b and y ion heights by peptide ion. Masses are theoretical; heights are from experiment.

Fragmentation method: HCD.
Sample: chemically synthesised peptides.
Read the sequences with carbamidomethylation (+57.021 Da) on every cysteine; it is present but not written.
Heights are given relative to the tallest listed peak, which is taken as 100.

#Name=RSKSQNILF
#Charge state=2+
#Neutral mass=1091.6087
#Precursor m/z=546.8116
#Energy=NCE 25
peak         Mass         Height %     Ion
1            166.0863     5            y1
2            244.1404     2            b2
3            279.1703     20           y2
4            351.1881     4            b6(2+)
5            372.2354     3            b3
6            407.7301     89           b7(2+)
7            459.2674     2            b4
8            464.2722     100          b8(2+)
9            587.3260     5            b5
10           701.3689     5            b6
11           814.4530     19           b7
12           927.5370     2            b8

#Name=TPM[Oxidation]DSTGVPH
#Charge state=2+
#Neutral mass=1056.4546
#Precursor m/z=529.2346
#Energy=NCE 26
peak         Mass         Height %     Ion
1            156.0768     18           y1
2            199.1077     9            b2
3            253.1295     96           y2
4            346.1431     2            b3
5            352.1979     1            y3
6            409.2194     6            y4
7            430.1844     22           y8(2+)
8            461.1701     7            b4
9            478.7108     100          y9(2+)
10           510.2671     6            y5
11           548.2021     5            b5
12           597.2991     9            y6
13           649.2498     2            b6
14           706.2712     6            b7
15           712.3260     13           y7
16           805.3397     31           b8
17           859.3615     15           y8
18           902.3924     11           b9
19           956.4142     2            y9

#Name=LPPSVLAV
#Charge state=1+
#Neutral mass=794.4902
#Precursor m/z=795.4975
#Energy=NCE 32
peak         Mass         Height %     Ion
1            189.1234     3            y2
2            211.1441     43           b2
3            308.1969     6            b3
4            395.2289     10           b4
5            494.2973     74           b5
6            585.3607     13           y6
7            607.3813     43           b6
8            678.4185     34           b7
9            682.4134     100          y7

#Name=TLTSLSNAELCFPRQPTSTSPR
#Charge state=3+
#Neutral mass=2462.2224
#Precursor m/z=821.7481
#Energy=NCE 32
peak         Mass         Height %     Ion
1            175.1190     2            y1
2            215.1390     32           b2
3            272.1717     3            y2
4            316.1867     6            b3
5            359.2037     2            y3
6            403.2187     3            b4
7            516.3028     2            b5
8            547.2834     2            y5
9            563.8018     10           y10(2+)
10           637.3360     6            y11(2+)
11           717.3513     11           y12(2+)
12           745.3839     6            y7
13           773.8934     20           y13(2+)
14           838.4147     25           y14(2+)
15           873.4424     3            y8
16           873.9332     23           y15(2+)
17           930.9547     35           y16(2+)
18           974.4707     100          y17(2+)
19           1031.0127    25           y18(2+)
20           1074.5288    42           y19(2+)
21           1125.0526    60           y20(2+)

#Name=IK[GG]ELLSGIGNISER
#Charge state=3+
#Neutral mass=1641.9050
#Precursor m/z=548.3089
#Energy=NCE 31
peak         Mass         Height %     Ion
1            175.1190     6            y1
2            304.1616     4            y2
3            356.2292     4            b2
4            391.1936     33           y3
5            394.7167     3            y7(2+)
6            399.7396     1            b6(2+)
7            428.2504     3            b7(2+)
8            466.7434     1            y9(2+)
9            485.2718     5            b3
10           504.2776     14           y4
11           570.3246     2            b10(2+)
12           598.3559     14           b4
13           618.3206     19           y5
14           675.3420     100          y6
15           711.4399     11           b5
16           765.4177     2            y13(2+)
17           788.4261     5            y7
18           798.4720     5            b6
19           845.4476     9            y8
20           855.4935     45           b7
21           932.4796     10           y9
22           968.5775     2            b8
23           1139.6418    2            b10

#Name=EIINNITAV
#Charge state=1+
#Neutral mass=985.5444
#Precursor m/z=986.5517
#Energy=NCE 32
peak         Mass         Height %     Ion
1            189.1234     3            y2
2            243.1339     67           b2
3            290.1711     10           y3
4            356.2180     32           b3
5            403.2551     3            y4
6            470.2609     29           b4
7            584.3038     100          b5
8            697.3879     47           b6
9            798.4356     6            b7
10           869.4727     4            b8

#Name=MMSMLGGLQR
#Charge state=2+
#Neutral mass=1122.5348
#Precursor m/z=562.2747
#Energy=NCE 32
peak         Mass         Height %     Ion
1            175.1190     7            y1
2            263.0883     21           b2
3            303.1775     2            y2
4            322.1979     2            y6(2+)
5            350.1203     24           b3
6            416.2616     2            y3
7            473.2831     9            y4
8            481.1608     1            b4
9            530.3045     66           y5
10           643.3886     43           y6
11           774.4291     21           y7
12           861.4611     100          y8
13           992.5016     16           y9